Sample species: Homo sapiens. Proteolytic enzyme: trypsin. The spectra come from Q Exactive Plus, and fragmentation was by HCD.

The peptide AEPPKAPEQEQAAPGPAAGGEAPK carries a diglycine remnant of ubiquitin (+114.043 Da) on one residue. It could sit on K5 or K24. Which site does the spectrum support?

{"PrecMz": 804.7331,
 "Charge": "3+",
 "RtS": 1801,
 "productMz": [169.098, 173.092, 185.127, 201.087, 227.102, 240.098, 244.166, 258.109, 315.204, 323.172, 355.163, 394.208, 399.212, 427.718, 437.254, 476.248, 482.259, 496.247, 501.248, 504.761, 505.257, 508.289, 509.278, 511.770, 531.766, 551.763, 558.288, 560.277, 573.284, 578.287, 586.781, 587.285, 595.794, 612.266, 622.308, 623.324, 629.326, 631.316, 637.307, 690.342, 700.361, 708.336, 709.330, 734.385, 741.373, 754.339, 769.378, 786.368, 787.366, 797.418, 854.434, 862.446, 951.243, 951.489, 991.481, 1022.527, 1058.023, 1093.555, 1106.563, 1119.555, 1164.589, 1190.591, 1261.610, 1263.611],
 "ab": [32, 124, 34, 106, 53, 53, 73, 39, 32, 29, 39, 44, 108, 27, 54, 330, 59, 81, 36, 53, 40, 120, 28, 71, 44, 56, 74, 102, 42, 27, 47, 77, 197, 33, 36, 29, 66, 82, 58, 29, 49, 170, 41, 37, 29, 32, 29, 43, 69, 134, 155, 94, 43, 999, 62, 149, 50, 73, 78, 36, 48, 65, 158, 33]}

The signal assigned to y11 2+ at 476.248, y10 at 854.434 and y11 at 951.489 is compatible with K5 and not with K24. AEPPK(gg)APEQEQAAPGPAAGGEAPK, with K5 as the site.

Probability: 99%
Fragment annotation:
* 951.489 = y11
* 476.248 = y11 2+
* 854.434 = y10
* 1022.527 = y12
* 797.418 = y9
* 173.092 = a2
* 508.289 = PPK(gg)A internal
* 399.212 = y9 2+
* 201.087 = b2
* 1106.563 = y22 2+
* 587.285 = b10-H2O 2+
* 558.288 = y6
* 1093.555 = y13
* 244.166 = y2
* 511.770 = y12 2+
* 629.326 = y7
* 437.254 = PPK(gg) internal
* 227.102 = EP internal
* 240.098 = EQ-H2O internal
* 1058.023 = y21 2+
* 700.361 = y8
* 394.208 = b7-H2O 2+
* 531.766 = b9 2+
* 355.163 = PEQ internal
* 258.109 = EQ internal
* 734.385 = PPK(gg)APE internal
* 612.266 = PEQEQ internal
* 169.098 = AP internal
* 315.204 = y3
* 323.172 = APGP internal
* 427.718 = y10 2+